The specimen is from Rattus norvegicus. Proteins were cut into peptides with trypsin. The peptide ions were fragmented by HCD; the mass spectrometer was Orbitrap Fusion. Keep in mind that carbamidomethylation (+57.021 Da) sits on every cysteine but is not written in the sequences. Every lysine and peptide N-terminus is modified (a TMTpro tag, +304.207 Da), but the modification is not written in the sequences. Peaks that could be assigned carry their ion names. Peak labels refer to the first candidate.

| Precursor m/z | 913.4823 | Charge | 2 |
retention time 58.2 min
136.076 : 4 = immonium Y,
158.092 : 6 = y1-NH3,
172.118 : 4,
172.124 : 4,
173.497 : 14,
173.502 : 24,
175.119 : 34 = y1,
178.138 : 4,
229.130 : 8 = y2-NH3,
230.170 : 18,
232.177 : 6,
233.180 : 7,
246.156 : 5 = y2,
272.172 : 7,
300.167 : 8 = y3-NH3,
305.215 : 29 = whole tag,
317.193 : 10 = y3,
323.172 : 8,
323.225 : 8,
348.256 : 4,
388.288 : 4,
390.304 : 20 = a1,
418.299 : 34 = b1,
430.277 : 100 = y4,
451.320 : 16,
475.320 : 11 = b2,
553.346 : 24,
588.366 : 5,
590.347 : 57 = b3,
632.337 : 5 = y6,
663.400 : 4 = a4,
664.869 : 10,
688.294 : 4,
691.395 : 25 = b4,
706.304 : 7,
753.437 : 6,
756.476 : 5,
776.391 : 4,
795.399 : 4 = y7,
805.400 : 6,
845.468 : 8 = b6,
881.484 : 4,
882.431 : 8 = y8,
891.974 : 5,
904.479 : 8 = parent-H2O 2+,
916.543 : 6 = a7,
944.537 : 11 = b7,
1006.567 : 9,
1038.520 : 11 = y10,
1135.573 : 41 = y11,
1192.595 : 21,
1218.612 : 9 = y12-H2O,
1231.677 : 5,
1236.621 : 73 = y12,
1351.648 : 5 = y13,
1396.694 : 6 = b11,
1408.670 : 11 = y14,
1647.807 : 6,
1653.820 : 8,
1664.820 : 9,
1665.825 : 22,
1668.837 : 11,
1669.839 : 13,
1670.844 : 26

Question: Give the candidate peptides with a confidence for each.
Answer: LGDTPGVSYSDIAAR
Probability correct: 99%